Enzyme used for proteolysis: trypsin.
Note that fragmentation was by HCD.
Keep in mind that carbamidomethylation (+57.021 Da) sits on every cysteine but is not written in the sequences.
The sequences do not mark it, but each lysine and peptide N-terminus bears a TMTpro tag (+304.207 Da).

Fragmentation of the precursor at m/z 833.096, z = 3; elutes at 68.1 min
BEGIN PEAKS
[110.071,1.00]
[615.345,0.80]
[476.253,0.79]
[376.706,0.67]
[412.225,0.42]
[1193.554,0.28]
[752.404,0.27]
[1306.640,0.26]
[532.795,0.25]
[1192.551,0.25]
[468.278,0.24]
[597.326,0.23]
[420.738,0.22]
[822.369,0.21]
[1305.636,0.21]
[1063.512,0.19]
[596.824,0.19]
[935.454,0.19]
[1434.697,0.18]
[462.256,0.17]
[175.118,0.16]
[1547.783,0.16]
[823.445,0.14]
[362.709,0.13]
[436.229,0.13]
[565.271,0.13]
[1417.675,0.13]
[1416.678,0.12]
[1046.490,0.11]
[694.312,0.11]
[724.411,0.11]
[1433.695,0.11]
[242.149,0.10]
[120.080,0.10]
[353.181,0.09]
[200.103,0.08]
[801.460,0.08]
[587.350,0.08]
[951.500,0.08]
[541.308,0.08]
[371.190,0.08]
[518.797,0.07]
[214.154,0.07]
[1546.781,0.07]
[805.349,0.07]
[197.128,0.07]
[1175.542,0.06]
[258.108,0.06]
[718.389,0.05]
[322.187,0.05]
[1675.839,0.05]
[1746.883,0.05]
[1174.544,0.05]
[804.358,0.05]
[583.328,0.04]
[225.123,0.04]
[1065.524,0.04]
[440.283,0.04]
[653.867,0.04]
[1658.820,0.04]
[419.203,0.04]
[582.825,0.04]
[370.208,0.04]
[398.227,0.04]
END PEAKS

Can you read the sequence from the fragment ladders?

With a charge of 3+, the precursor at m/z 833.096 amounts to 2496.266 Da as a neutral molecule.

y series, C-terminal end first, starting from the mass of water plus a proton (19.018):
y1 175.118: +156.100 = R
y2 322.187: +147.069 = F
y3 436.229: +114.042 = N
y4 565.271: +129.042 = E
y5 694.312: +129.041 = E
y6 822.369: +128.057 = Q
y7 935.454: +113.085 = L/I
y8 1063.512: +128.058 = Q
y9 1192.551: +129.039 = E
y10 1305.636: +113.085 = L/I
y11 1433.695: +128.059 = Q
y12 1546.781: +113.086 = L/I
From the last y ion up to MH+: 950.49 = a gap (residues unknown)

b series, N-terminal end first, starting from the mass of a proton (1.007):
b1 468.278: +467.271 = Y with the terminal +304.21
b2 615.345: +147.067 = F
b3 752.404: +137.059 = H
b4 823.445: +71.041 = A
b5 951.500: +128.055 = Q

So the match is YFHAQLQLEQLQEENFR, and its mass works out to 2496.272 Da. Telling L from I takes more than these masses.

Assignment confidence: almost certain, 99%
Labelled peaks: [(110.071, "Imm-H"), (615.345, "b2"), (476.253, "b5^2+"), (376.706, "b3^2+"), (412.225, "b4^2+"), (1193.554, "y9 iso1"), (752.404, "b3"), (1306.640, "y10 iso1"), (532.795, "b6^2+"), (1192.551, "y9"), (468.278, "b1"), (597.326, "b7^2+ iso1"), (822.369, "y6"), (1305.636, "y10"), (1063.512, "y8"), (596.824, "b7^2+"), (935.454, "y7"), (1434.697, "y11 iso1"), (175.118, "y1"), (823.445, "b4"), (436.229, "y3"), (565.271, "y4"), (1417.675, "y11-17 iso1"), (1416.678, "y11-17"), (1046.490, "y8-17"), (694.312, "y5"), (724.411, "a3"), (1433.695, "y11"), (242.149, "internal QL"), (120.080, "Imm-F"), (353.181, "internal QLE-18"), (200.103, "internal AQ"), (587.350, "a2"), (951.500, "b5"), (371.190, "internal QLE"), (214.154, "internal QL-28"), (1546.781, "y12"), (805.349, "y6-17"), (1175.542, "y9-17"), (258.108, "internal EQ"), (322.187, "y2"), (1174.544, "y9-18"), (804.358, "y6-18"), (440.283, "a1"), (419.203, "y3-17"), (370.208, "internal QLQ")]